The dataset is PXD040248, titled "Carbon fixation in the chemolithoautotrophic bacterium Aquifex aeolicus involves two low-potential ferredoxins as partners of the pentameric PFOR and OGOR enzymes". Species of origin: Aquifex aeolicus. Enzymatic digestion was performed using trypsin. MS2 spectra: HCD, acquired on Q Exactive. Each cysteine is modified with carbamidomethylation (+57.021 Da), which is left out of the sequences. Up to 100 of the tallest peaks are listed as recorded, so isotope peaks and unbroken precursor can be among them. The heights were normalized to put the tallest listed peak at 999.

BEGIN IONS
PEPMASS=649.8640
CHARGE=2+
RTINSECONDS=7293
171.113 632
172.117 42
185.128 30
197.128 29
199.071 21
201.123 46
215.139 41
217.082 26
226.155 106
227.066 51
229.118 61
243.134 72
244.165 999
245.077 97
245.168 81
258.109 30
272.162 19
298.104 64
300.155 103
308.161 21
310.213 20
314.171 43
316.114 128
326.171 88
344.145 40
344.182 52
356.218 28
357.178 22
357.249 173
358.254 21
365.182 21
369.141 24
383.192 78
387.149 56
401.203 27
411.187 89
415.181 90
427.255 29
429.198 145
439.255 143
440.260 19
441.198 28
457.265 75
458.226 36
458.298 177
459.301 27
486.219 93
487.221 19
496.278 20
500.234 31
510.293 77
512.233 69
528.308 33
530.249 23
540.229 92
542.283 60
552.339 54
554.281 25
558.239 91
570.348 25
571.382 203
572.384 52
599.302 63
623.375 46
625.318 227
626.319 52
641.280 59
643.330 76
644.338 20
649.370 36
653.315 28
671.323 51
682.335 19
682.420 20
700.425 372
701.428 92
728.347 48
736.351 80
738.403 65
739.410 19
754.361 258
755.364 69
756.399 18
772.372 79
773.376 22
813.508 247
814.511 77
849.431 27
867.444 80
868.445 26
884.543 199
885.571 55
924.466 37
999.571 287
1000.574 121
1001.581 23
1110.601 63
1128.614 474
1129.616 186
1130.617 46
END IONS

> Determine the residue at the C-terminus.
Lysine, i.e. K.

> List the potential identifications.
1) AVEDALEITIPK	confident, 99%

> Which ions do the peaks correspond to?
171.113 b2
172.117 b2+i
185.128 internal-AL
197.128 internal-IT-H2O
201.123 internal-VE-CO
215.139 internal-IT
217.082 internal-ED-CO
226.155 y2-H2O
227.066 internal-ED-H2O
229.118 internal-VE
243.134 internal-LE
244.165 y2
245.077 internal-ED
245.168 y2+i
272.162 a3
298.104 internal-EDA-H2O
300.155 b3
314.171 internal-ALE
316.114 internal-EDA
326.171 internal-EIT-H2O
344.145 internal-VED
344.182 internal-EIT
356.218 internal-LEI
357.249 y3
358.254 y3+i
415.181 b4
427.255 internal-ALEI
429.198 internal-EDAL
457.265 internal-LEIT
458.226 a5
458.298 y4
459.301 y4+i
486.219 b5
487.221 b5+i
571.382 y5
572.384 y5+i
599.302 b6
700.425 y6
701.428 y6+i
728.347 b7
813.508 y7
814.511 y7+i
884.543 y8
924.466 b9-H2O
999.571 y9
1000.574 y9+i
1001.581 y9+2i
1110.601 y10-H2O
1128.614 y10
1129.616 y10+i
1130.617 y10+2i